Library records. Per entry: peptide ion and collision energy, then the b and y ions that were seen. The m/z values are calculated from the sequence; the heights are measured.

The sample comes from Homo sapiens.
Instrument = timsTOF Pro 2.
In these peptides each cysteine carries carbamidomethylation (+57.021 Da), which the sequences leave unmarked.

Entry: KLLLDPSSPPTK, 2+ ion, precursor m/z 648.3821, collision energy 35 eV
  242.186   361 b2
  345.213   555 y3
  355.270   173 b3
  442.266   999 y4
  468.354   146 b4
  529.298   715 y5
  583.381   569 b5
  616.330   361 y6
  713.383   930 y7
  828.410   347 y8
  854.498   90 b8
  941.494   361 y9
  951.551   97 b9
  1054.578   83 y10
  1167.662   69 y11

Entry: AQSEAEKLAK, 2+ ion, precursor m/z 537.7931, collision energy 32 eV
  200.103   104 b2
  218.150   108 y2
  287.135   73 b3
  331.234   208 y3
  416.178   31 b4
  459.329   411 y4
  487.215   86 b5
  588.372   273 y5
  616.257   41 b6
  659.409   558 y6
  744.352   35 b7
  788.451   269 y7
  857.436   87 b8
  875.483   999 y8
  928.473   13 b9
  1003.542   48 y9

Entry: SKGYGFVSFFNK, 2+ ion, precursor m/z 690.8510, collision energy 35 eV
  216.134   672 b2
  261.156   236 y2
  273.156   182 b3
  408.224   436 y3
  436.219   182 b4
  555.293   236 y4
  640.309   400 b6
  642.325   872 y5
  739.377   581 b7
  945.483   999 y8
  973.478   218 b9
  1108.546   400 y9
  1120.546   672 b10
  1165.568   618 y10

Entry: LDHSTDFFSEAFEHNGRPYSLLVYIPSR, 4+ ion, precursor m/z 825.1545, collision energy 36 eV
  359.204   745 y3
  366.177   656 b3
  453.209   358 b4
  472.288   611 y4
  482.214   477 b8 2+
  554.257   656 b5
  590.251   358 b10 2+
  625.770   671 b11 2+
  635.351   775 y5
  699.304   194 b12 2+
  734.420   895 y6
  760.933   686 y13 2+
  817.954   164 y14 2+
  886.484   656 y15 2+
  889.376   492 b15 2+
  917.887   671 b16 2+
  951.005   447 y16 2+
  960.588   731 y8
  963.421   313 b8
  995.938   999 b17 2+
  1024.539   552 y17 2+
  1060.058   149 y18 2+
  1124.579   671 y19 2+
  1168.095   671 y20 2+
  1241.629   149 y21 2+
  1250.532   492 b11
  1315.164   328 y22 2+
  1332.130   343 b23 2+
  1372.677   328 y23 2+
  1526.643   179 b13

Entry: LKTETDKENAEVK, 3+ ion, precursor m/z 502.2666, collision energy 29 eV
  473.248   999 b8 2+
  517.262   825 y9 2+
  560.304   640 y5
  565.788   640 b10 2+
  581.783   608 y10 2+
  632.307   640 y11 2+
  679.844   662 b12 2+
  689.346   369 y6
  696.354   586 y12 2+
  816.446   119 b7
  817.441   565 y7
  932.468   239 y8
  1033.516   467 y9

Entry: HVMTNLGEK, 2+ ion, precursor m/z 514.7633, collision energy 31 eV
  237.135   439 b2
  333.177   923 y3
  446.261   424 y4
  469.223   454 b4
  560.304   515 y5
  583.266   999 b5
  661.352   651 y6
  696.350   409 b6
  753.371   166 b7
  792.392   318 y7
  891.460   182 y8

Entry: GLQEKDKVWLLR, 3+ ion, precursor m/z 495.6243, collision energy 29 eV
  288.203   603 y2
  299.171   99 b3
  336.172   574 b6 2+
  343.721   791 y5 2+
  401.287   326 y3
  529.329   613 y8 2+
  587.366   939 y4
  593.851   999 y9 2+
  599.335   524 b10 2+
  671.336   366 b6
  686.435   435 y5
  814.530   326 y6
  929.557   228 y7
  1057.652   99 y8